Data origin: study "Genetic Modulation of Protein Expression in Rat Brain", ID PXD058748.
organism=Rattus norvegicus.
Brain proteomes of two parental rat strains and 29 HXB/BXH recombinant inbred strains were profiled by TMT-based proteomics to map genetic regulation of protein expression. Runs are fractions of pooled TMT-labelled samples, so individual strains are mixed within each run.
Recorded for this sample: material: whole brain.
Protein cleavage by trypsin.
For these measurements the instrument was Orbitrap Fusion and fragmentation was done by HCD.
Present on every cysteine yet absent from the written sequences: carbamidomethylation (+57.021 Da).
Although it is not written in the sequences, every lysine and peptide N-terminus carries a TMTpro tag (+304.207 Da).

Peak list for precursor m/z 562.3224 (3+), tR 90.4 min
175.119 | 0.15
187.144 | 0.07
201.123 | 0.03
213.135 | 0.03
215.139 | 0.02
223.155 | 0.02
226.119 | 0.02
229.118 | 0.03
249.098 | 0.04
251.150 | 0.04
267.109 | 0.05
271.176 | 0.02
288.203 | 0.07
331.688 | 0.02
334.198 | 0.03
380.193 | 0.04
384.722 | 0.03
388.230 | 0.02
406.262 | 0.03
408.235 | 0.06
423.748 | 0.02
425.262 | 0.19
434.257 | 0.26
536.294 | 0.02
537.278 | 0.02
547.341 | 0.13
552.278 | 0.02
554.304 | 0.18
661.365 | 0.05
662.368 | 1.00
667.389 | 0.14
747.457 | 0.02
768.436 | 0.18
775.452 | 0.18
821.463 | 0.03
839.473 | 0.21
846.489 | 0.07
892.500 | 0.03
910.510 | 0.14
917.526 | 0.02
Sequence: EIDIAATLEHLR - 99%
Mass error: -1.6 ppm
Intensity explained: 96%
Bonds covered: 11 of 11
Measured neutral mass: 1683.945 Da
Stretches of unproven order: none
Ion assignments: 175.12 y1 | 187.14 int(TL-CO) | 201.12 int(ID-CO) | 213.14 y3^2 | 215.14 int(TL) | 223.16 int(HL-CO) | 229.12 int(ID) | 249.10 int(EH-H2O) | 251.15 int(HL) | 267.11 int(EH) | 271.18 y2-NH3 | 288.20 y2 | 334.20 y5^2 | 380.19 int(LEH) | 384.72 y6^2 | 406.26 a1 | 408.24 y3-NH3 | 425.26 y3 | 434.26 b1 | 536.29 y4-H2O | 537.28 y4-NH3 | 547.34 b2 | 554.30 y4 | 662.37 b3 | 667.39 y5 | 747.46 a4 | 768.44 y6 | 775.45 b4 | 821.46 y7-H2O | 839.47 y7 | 846.49 b5 | 892.50 y8-H2O | 910.51 y8 | 917.53 b6